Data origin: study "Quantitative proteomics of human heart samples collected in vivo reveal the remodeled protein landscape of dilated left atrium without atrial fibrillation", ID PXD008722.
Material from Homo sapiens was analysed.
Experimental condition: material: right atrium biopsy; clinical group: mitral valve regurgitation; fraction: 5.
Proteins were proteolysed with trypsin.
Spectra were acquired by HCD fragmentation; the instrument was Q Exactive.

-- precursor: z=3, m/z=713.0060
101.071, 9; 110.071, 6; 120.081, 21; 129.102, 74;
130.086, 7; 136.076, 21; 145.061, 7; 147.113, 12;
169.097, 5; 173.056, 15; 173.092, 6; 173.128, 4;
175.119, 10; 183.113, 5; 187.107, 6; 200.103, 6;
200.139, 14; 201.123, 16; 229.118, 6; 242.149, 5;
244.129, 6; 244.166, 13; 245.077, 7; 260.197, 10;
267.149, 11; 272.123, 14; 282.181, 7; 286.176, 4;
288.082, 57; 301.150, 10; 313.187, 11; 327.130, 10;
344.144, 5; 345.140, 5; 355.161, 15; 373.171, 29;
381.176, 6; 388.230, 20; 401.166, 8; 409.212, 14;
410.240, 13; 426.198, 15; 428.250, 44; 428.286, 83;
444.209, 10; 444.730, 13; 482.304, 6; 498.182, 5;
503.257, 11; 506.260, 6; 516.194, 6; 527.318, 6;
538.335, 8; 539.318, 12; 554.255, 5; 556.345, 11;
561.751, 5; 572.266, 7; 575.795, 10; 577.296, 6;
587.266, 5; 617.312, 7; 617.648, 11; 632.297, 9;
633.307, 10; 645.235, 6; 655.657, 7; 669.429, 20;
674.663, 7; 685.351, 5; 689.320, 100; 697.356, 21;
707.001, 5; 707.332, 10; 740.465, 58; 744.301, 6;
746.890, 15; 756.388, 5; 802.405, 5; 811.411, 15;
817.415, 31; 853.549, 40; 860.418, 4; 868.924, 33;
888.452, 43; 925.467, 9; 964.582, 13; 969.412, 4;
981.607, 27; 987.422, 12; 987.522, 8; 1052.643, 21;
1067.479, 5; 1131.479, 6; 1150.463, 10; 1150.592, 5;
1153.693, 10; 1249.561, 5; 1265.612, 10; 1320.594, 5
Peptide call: N(deam)GDLDEVKDYVAKGEDVNR
Conf.: 0.99
Elemental formula: C89H141N25O36; Theoretical neutral mass: 2135.9971 Da; Share of listed intensity explained: 45%; Backbone bonds with an ion: 17 of 18; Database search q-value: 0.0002; Protein: Myotrophin (MTPN, P58546); Position in protein: 12-30; Species: Homo sapiens; Observed mass: 2135.996 Da; Residues whose order the peaks leave open: V17-N18
Annotated peaks:
  175.119 y1
  388.230 y3
  503.257 y4
  632.297 y5
  689.320 y6
  817.415 y7
  409.212 y7^2
  888.452 y8
  444.730 y8^2
  987.522 y9
  1150.592 y10
  575.795 y10^2
  1265.612 y11
  633.307 y11^2
  697.356 y12^2
  746.890 y13^2
  811.411 y14^2
  868.924 y15^2
  925.467 y16^2
  617.312 y16^3
  655.657 y17^3
  674.663 y18^3
  173.056 b2
  288.082 b3
  401.166 b4
  516.194 b5
  645.235 b6
  744.301 b7
  987.422 b9
  1249.561 b11
  1320.594 b12
  802.405 y14-H2O^2
  860.418 y15-NH3^2
  498.182 b5-H2O
  969.412 b9-H2O
  145.061 a2
  373.171 a4
  707.001 p-H2O^3
  707.332 p-NH3^3
  344.144 internal-DLD
  506.260 internal-VKDY
  136.076 Imm-Y
  617.648 y16^3 13C